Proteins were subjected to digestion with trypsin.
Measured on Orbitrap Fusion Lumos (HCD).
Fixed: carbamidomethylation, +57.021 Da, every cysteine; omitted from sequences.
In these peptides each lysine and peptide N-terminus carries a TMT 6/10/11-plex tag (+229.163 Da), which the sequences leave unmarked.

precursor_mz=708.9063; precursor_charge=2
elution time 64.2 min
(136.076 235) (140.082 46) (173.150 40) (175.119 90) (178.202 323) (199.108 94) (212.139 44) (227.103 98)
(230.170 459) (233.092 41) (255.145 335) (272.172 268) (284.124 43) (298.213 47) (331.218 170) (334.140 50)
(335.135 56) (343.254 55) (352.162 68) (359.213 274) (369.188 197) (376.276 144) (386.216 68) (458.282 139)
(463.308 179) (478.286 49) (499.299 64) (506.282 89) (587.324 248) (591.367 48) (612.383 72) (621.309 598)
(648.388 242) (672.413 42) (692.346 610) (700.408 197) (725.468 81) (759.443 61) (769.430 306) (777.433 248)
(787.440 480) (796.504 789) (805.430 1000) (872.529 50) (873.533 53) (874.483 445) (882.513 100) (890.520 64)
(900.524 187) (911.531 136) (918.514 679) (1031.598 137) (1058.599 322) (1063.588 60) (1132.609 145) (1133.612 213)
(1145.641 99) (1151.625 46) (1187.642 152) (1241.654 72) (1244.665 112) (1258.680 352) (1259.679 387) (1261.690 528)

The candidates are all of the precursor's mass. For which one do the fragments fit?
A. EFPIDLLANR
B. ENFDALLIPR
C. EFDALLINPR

Final answer: C, EFDALLINPR. Matched b and y ions per candidate: 5 for A, 5 for B and 17 for C.

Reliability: 99%
What each peak is: 175.119: y1+ | 230.170: cleaved tag | 255.145: y2-NH3+ | 272.172: y2+ | 298.213: internal-ALL | 331.218: a1+ | 334.140: internal-FDA | 359.213: b1+ | 369.188: y3-NH3+ | 386.216: y3+ | 478.286: a2+ | 499.299: y4+ | 506.282: b2+ | 612.383: y5+ | 621.309: b3+ | 692.346: b4+ | 725.468: y6+ | 777.433: a5+ | 796.504: y7+ | 805.430: b5+ | 890.520: a6+ | 911.531: y8+ | 918.514: b6+ | 1031.598: b7+ | 1058.599: y9+ | 1145.641: b8+